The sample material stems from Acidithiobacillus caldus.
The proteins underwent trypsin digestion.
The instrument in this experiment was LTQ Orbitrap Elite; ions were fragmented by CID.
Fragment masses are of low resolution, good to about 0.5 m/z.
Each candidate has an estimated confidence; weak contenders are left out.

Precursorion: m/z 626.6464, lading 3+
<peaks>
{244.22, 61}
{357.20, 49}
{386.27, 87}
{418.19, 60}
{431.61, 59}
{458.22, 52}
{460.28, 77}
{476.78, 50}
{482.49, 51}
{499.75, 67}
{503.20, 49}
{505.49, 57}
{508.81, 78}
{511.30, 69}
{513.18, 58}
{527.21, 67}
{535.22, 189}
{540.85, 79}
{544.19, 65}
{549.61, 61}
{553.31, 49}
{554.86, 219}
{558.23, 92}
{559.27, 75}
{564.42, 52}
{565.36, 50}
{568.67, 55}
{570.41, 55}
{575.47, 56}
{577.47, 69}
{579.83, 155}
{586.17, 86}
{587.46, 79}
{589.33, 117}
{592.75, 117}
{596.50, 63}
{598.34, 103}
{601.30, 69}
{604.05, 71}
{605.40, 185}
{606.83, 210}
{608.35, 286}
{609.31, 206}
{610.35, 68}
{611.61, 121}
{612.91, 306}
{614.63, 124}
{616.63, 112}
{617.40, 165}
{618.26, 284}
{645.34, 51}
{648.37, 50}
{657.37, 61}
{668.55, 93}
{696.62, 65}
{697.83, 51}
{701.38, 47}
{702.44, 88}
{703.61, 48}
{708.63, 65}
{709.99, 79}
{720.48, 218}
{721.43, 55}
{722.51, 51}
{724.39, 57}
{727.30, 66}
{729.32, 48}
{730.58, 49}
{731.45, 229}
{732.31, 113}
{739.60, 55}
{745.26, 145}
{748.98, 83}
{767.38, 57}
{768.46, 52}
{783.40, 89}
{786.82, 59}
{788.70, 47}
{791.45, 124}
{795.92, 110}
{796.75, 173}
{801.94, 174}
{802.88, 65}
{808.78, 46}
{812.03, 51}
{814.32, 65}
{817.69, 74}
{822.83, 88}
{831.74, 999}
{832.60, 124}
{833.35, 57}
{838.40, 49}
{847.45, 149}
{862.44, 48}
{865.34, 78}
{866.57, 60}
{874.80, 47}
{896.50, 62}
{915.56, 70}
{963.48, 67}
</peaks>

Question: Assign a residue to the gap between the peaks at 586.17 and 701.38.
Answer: The gap is 115.21, which matches aspartate (D), residue mass 115.03.

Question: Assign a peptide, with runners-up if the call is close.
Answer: ALAGSDADTITAAMEALEK (prob. 0.99)

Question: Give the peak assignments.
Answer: 720.48 y6; 801.94 b17^2; 579.83 b13^2; 847.45 y17^2; 745.26 b16^2; 791.45 y7; 589.33 y5; 783.40 y15^2; 702.44 y6-H2O; 586.17 b7; 460.28 y4; 915.56 b10; 963.48 y9; 721.43 y6 iso1; 703.61 y6-H2O iso1; 862.44 y8; 701.38 b8

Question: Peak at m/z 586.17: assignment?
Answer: It is b7 at m/z 586.17: the first 7 residues (ALAGSDA), charge 1+.